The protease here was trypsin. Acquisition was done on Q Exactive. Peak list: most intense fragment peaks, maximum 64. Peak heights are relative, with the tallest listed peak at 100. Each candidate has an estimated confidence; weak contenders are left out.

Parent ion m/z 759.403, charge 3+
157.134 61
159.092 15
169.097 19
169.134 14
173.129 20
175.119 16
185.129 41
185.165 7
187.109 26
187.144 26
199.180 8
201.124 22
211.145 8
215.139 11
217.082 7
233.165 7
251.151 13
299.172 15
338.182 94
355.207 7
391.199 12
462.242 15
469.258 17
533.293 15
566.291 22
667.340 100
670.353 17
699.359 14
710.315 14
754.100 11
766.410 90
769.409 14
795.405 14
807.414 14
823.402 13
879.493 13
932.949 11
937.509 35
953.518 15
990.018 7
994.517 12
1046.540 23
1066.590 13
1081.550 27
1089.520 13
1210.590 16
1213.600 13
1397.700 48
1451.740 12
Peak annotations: 175.12 [y1 +R]; 338.18 [y2 +Y]; 566.29 [y4 +ID]; 667.34 [y5 +T]; 766.41 [y6 +V]; 879.49 [y7 +I]; 994.52 [y8 +D]; 1081.55 [y9 +S]; 1210.59 [y10 +E]; 1451.74 [y12 +QL]; 1046.54 [y17++]; 185.13 [b2 +AL]; 299.17 [b3 +N]; 462.24 [b4 +Y]; 953.52 [b8]; 1066.59 [b9 +L]; 1397.70 [b12 +ESD]; 699.36 [b12++]; 157.13 [a2]; 173.13 [int(VT-CO)]; 187.14 [int(TI-CO)]; 201.12 [int(VT)]; 215.14 [int(TI)]; 217.08 [int(ES)]; 251.15 [int(IH)]; 391.20 [int(LNY)]
Top hit: ALNYLIHQLESDIVTIDYR (0.99)
Backbone bonds with an ion: 14 of 18; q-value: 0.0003; Observed mass: 2275.187 Da